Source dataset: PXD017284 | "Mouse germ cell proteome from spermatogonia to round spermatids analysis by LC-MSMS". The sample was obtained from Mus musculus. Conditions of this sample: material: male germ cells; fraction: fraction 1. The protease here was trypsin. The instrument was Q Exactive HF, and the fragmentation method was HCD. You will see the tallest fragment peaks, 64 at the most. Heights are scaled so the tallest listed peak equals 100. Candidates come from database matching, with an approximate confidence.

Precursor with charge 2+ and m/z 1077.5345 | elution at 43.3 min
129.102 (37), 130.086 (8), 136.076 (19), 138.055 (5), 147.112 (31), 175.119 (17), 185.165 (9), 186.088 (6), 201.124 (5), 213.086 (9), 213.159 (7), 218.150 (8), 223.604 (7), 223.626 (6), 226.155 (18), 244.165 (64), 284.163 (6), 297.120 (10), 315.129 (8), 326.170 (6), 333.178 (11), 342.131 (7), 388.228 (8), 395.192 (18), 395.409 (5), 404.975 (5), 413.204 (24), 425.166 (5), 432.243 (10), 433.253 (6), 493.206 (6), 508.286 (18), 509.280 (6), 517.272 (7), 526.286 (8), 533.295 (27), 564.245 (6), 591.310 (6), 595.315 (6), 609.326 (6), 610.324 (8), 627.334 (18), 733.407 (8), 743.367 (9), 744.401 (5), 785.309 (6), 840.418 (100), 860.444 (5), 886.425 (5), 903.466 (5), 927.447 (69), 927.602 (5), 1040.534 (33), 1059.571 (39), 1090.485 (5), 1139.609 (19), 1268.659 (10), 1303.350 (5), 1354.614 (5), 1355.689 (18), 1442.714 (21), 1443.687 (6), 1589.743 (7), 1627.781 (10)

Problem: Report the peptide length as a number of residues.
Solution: Its length is 20 residues.

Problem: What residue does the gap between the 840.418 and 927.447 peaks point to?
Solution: Subtraction gives 87.029, which matches the residue mass of serine (S) (87.032).

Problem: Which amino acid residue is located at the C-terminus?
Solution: That is arginine (R).

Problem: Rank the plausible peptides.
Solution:
- IVEGQGQSSEVISPPEEVNR | 99%

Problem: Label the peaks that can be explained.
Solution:
ion	m/z
y1	175.12
y3	388.23
y4	517.27
y6	743.37
y7	840.42
y8	927.45
y9	1040.53
y10	1139.61
y11	1268.66
y12	1355.69
y13	1442.71
y15	1627.78
b2	213.16
b9	886.43
b5-H2O	509.28
a2	185.17
EGQ-H2O internal	297.12
EGQ internal	315.13

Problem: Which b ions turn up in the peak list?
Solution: b2 and b9.